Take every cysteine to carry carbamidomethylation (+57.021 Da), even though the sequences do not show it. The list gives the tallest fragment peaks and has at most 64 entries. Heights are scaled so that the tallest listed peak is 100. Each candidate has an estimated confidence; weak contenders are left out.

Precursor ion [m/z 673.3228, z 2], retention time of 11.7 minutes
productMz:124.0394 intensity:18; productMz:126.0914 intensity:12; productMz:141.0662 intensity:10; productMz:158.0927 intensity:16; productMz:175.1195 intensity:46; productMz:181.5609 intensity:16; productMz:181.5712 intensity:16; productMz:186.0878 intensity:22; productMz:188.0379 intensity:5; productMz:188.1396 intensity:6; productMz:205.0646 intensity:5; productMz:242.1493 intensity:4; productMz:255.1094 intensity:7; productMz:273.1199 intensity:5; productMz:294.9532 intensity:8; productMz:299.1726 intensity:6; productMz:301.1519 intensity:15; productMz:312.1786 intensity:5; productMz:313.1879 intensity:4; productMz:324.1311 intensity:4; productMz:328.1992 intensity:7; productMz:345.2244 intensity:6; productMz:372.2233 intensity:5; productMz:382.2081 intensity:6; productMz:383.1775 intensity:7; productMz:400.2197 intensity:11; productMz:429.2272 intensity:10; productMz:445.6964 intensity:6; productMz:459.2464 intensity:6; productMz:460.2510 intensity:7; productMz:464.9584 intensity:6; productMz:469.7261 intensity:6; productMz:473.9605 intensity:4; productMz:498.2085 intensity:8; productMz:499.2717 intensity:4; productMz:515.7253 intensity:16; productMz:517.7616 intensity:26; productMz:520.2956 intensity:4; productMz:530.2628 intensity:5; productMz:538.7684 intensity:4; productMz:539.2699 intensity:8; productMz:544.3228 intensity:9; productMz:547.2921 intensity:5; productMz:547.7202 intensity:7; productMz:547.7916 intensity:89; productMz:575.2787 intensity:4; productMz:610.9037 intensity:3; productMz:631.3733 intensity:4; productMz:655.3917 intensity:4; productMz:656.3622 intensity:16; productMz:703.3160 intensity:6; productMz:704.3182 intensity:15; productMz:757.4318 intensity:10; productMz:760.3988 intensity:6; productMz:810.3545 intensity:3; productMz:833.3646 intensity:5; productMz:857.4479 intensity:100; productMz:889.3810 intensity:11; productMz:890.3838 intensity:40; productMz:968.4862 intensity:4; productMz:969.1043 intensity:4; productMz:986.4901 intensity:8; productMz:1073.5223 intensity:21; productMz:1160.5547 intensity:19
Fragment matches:
m/z 175.1195: y1 +R
m/z 345.2244: y2 +K(ac)
m/z 544.3228: y4 +AQ
m/z 760.3988: y6 +SE
m/z 857.4479: y7 +P
m/z 429.2272: y7^2+
m/z 986.4901: y8 +E
m/z 1073.5223: y9 +S
m/z 1160.5547: y10 +S
m/z 186.0878: b2 +NA
m/z 273.1199: b3 +S
m/z 328.1992: y2-NH3
m/z 968.4862: y8-H2O
m/z 255.1094: b3-H2O
m/z 158.0927: a2
m/z 126.0914: imm K(ac)-NH3
Putative IDs:
1. NASSEPSEAQK(ac)R (0.99)
Monoisotopic mass: 1344.6270 Da | Taxon: Saccharomyces cerevisiae | Measured neutral mass: 1344.631 Da | Residues the ladder does not order: N1-A2, S7-E8, A9-Q10

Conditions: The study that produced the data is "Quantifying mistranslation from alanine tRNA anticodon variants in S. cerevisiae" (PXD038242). Taxonomy: Saccharomyces cerevisiae. Experimental condition: material: cells; medium: medium lacking leucine and uracil. Protease for the digest: trypsin. Run on Orbitrap Eclipse, fragmented with HCD.